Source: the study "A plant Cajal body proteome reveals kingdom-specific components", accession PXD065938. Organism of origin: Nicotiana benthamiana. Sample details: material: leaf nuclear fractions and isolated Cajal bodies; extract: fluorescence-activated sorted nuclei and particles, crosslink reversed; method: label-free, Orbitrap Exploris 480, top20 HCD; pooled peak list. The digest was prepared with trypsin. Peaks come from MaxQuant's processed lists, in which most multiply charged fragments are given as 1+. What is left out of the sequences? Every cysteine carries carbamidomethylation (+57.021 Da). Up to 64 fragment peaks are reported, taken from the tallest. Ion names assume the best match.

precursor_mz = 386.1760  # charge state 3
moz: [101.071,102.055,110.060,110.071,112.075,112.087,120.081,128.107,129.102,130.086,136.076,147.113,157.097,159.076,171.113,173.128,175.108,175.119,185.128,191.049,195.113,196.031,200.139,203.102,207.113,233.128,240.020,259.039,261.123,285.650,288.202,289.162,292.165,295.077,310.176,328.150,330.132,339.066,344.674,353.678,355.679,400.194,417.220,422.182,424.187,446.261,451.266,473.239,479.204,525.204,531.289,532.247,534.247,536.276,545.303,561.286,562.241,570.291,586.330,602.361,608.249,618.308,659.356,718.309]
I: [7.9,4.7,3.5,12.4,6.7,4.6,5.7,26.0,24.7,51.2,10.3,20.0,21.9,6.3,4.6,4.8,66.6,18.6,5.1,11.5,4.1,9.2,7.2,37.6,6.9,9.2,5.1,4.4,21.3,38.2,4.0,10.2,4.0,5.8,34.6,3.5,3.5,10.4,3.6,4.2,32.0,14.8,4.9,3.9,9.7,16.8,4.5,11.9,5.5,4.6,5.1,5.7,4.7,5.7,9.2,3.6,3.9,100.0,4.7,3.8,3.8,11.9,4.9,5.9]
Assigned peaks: no ion series assigned
Peptide: no confident match
Neutral mass: 1155.506 Da